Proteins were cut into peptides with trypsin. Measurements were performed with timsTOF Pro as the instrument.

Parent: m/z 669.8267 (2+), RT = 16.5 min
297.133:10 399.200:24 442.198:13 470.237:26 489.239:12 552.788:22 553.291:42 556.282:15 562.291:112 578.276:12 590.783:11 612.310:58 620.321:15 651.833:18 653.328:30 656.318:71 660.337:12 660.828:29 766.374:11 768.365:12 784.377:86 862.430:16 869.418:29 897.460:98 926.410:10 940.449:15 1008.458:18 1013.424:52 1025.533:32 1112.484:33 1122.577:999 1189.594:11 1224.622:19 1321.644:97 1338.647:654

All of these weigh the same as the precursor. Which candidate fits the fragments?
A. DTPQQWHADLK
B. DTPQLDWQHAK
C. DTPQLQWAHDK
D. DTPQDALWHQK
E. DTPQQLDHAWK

C, namely DTPQLQWAHDK.

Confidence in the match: 0.99
What each peak is:
1122.577: y9+
1338.647: p+
897.460: y7+
784.377: y6+
656.318: y5+
612.310: y10++
660.828: p-H2O++
869.418: b7+
470.237: y4+
399.200: y3+
552.788: y9-H2O++
940.449: b8+
442.198: b4+